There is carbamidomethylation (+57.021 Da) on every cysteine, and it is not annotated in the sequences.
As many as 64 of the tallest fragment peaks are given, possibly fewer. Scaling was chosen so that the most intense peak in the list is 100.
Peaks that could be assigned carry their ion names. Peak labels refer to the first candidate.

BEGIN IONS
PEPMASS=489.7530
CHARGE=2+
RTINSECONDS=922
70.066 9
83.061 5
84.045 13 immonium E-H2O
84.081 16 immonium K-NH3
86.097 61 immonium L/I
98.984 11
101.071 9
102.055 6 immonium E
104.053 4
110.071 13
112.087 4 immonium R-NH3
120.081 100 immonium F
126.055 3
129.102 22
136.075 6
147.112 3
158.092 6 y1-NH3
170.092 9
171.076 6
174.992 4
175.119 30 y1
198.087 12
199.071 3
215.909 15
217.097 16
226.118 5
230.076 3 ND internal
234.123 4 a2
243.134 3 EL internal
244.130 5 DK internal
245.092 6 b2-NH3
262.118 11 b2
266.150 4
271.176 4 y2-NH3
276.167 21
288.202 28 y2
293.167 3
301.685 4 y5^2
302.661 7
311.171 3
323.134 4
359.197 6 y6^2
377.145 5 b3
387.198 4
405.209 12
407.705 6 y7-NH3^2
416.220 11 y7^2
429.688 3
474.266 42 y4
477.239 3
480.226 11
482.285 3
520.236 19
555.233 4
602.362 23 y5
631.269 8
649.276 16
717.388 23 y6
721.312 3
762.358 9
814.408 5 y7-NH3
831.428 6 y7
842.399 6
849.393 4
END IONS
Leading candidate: FNDKGELR
Match confidence: 0.99
Modifications: none; Calculated monoisotopic mass: 977.4930 Da; Error: -1.6 ppm; Explained intensity: 59%; Backbone bonds with an ion: 6 of 7; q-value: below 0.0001; Neutral mass: 977.491 Da; Order not fixed by the main ion series: G5-E6

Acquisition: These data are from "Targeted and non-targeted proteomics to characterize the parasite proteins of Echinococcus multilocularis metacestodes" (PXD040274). Sample source (organism): Echinococcus multilocularis. The study characterises the proteome of in vitro grown Echinococcus multilocularis metacestodes, comparing vesicle tissue, vesicle fluid and conditioned culture medium, plus vesicle fluid from infected mice, and uses targeted proteomics to follow uptake of HA-tagged antigen B subunits. The sample: material: metacestode vesicle tissue; method: nanoLC C18, Q Exactive, data-dependent label-free. The digest was prepared with trypsin. Fragmented by HCD.